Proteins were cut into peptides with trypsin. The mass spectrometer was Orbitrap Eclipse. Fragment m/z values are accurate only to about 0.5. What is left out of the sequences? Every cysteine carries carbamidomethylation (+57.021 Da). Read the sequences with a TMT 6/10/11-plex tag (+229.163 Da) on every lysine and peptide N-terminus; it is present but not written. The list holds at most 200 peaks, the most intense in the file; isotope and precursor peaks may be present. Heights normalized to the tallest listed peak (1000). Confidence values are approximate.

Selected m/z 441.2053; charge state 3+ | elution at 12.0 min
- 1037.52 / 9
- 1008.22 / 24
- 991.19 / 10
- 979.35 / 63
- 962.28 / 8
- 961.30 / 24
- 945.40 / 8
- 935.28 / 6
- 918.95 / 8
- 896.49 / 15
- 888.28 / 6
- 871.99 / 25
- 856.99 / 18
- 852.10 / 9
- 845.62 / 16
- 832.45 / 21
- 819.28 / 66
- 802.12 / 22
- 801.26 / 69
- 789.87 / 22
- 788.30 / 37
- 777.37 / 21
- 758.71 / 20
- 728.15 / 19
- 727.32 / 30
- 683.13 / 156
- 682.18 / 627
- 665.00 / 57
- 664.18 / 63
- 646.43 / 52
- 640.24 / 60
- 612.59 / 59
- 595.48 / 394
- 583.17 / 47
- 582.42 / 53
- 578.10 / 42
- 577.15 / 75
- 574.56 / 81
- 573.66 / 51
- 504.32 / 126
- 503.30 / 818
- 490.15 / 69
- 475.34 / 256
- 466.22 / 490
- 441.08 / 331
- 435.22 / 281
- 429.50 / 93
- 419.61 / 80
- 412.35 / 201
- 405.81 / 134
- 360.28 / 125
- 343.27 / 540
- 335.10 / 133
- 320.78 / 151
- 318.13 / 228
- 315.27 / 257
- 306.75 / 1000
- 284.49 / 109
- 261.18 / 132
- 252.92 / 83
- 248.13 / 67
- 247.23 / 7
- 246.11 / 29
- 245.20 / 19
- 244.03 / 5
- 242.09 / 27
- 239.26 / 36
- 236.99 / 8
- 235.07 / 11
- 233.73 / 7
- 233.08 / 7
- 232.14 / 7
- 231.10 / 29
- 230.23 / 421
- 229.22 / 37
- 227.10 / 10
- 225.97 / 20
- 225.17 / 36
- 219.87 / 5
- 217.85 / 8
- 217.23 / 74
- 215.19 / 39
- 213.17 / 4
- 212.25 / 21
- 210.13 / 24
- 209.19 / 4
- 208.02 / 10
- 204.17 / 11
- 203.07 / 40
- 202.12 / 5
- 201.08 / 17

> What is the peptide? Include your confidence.
LCHSEMCR
Estimated probability: 99%

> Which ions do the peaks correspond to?
315.27 [a1+], 318.13 [y2-NH3+], 320.78 [b3++], 335.10 [y2+], 343.27 [b1+], 435.22 [prec-H2O+++], 466.22 [y3+], 475.34 [a2+], 490.15 [y7++], 503.30 [b2+], 504.32 [b2+ isotope], 574.56 [b7++], 682.18 [y5+], 683.13 [y5+ isotope], 727.32 [b4+], 819.28 [y6+], 979.35 [y7+]

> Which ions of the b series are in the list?
b1, b2, b3, b4 and b7.

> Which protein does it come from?
Complement C3 (C3, P01027), residues 1505 to 1512.

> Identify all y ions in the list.
y2, y3, y5, y6 and y7.

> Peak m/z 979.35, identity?
The ion y7+ gives the peak at m/z 979.35; it corresponds to the last 7 residues (CHSEMCR), charge 1+.